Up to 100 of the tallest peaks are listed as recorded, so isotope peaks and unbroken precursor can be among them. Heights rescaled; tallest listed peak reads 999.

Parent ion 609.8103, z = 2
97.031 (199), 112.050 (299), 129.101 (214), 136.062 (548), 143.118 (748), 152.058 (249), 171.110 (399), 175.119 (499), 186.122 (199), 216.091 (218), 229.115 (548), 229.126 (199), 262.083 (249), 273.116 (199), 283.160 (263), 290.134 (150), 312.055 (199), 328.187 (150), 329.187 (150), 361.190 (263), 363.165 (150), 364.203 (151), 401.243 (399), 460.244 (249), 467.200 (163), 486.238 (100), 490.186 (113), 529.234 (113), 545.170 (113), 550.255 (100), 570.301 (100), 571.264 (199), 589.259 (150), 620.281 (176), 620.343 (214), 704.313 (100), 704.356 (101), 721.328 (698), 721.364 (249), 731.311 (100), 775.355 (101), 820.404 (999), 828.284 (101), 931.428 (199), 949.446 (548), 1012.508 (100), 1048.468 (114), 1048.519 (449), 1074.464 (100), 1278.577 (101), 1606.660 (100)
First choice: AVVEVTC[+57.0215]VADR, probability 99%
Modifications: carbamidomethylation on C7
Mass error: -1.1 ppm
Backbone bonds with an ion: 7 of 10
Protein: Alpha-galactosidase (melA, O34645)
Measured neutral mass: 1217.606 Da
Peak identities:
* 143.118 = a2
* 171.110 = b2
* 175.119 = y1
* 262.083 = internal-TC[+57.0215]
* 273.116 = y2-NH3
* 328.187 = internal-VVE
* 460.244 = y4
* 620.281 = y5
* 704.313 = y6-NH3
* 721.328 = y6
* 820.404 = y7
* 931.428 = y8-H2O
* 949.446 = y8
* 1048.519 = y9

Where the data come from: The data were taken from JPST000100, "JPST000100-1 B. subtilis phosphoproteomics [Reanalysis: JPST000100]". Biological source: Bacillus subtilis. Conditions of this sample: extract: phosphopeptide enrichment. The digestion used trypsin. Acquisition instrument: TripleTOF 5600.